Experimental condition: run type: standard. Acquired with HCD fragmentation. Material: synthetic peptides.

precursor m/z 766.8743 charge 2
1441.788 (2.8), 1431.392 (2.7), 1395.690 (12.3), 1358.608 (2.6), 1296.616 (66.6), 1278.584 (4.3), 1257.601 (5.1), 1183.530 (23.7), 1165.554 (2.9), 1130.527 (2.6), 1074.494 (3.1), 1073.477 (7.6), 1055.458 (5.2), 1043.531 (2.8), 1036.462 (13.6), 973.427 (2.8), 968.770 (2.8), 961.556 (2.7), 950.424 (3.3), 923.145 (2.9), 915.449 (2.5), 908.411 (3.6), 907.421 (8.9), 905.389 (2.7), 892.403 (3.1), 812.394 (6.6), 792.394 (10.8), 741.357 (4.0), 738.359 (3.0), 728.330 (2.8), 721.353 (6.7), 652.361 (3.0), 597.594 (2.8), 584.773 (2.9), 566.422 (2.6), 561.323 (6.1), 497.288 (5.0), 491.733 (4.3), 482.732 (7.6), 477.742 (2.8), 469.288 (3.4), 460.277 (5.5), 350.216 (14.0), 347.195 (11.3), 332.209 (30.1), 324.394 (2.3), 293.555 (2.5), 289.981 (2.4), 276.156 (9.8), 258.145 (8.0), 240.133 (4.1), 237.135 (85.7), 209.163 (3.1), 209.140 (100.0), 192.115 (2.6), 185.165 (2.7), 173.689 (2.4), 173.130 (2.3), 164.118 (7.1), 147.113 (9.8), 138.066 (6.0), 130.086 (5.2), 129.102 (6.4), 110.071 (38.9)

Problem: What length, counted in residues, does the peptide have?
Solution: It has 13 residues.

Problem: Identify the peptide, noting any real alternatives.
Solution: HVLFEDAC(cam)TLAEK, firm

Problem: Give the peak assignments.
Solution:
* 110.071 = Imm-H
* 129.102 = y1-H2O
* 130.086 = y1-NH3
* 147.113 = y1
* 209.140 = a2
* 237.135 = b2
* 258.145 = y2-H2O
* 276.156 = y2
* 332.209 = b3-H2O
* 347.195 = y3
* 350.216 = b3
* 460.277 = y4
* 497.288 = b4
* 561.323 = y5
* 584.773 = b10-H2O 2+
* 721.353 = y6
* 741.357 = b6
* 792.394 = y7
* 812.394 = b7
* 907.421 = y8
* 1036.462 = y9
* 1055.458 = b9-H2O
* 1073.477 = b9
* 1183.530 = y10
* 1257.601 = b11
* 1296.616 = y11
* 1395.690 = y12